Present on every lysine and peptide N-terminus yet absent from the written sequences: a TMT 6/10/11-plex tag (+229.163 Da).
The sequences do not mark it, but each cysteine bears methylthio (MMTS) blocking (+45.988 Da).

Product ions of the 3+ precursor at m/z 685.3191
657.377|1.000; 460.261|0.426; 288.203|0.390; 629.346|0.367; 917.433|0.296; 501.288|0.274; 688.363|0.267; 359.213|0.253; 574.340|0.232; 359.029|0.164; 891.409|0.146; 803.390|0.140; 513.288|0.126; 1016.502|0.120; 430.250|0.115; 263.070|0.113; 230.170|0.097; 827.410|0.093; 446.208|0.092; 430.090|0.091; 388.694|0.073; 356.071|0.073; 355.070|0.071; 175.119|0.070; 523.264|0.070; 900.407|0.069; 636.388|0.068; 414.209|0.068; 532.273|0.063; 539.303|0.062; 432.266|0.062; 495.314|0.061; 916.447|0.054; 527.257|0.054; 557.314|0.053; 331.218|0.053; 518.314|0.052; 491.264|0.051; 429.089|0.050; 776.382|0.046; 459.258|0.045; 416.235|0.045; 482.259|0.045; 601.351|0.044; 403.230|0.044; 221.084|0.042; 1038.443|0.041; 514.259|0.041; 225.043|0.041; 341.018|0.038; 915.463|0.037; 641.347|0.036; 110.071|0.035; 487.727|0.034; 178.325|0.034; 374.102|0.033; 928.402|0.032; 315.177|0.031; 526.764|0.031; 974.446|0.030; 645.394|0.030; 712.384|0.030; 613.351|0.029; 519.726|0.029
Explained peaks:
ion	m/z
y1	175.119
y2	288.203
y3	403.230
y4	532.273
y6	688.363
y7	803.390
y8	917.433
y9	1016.502
b1	359.213
b2	430.250
b3	501.288
b4	629.346
b5	776.382
b6	891.409
b7	1038.443
y4-H2O	514.259
y8-NH3	900.407
b5-CH4SO	712.384
b6-CH4SO	827.410
b7-CH4SO	974.446
a1	331.218
a4	601.351
int M[+15.9949]D	263.070
whole tag	230.170
Best match: EAAQM[+15.9949]DM[+15.9949]VNDGVEDLR
How sure: very high
Modified residues: oxidation on M5 and oxidation on M7; Formula: C79[13C]4H137N22[15N]O33S2; Error: +2.9 ppm; Protein's organism: Mus musculus; Order not fixed by the main ion series: G11-V12

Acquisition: Taxonomy: Mus musculus. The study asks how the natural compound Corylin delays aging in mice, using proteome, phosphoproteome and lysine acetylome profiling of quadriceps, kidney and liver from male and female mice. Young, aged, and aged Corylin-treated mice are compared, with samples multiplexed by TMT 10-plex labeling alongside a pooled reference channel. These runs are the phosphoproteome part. Experimental condition: strain: C57BL/6J; material: quadriceps muscle; extract: TiO2 phosphopeptide enrichment (acetyl-lysine flow-through); sex: male; mixed groups: young, aged, aged + Corylin, pooled reference. The peptides come from proteins digested with trypsin. Instrument of acquisition: Orbitrap Fusion Lumos.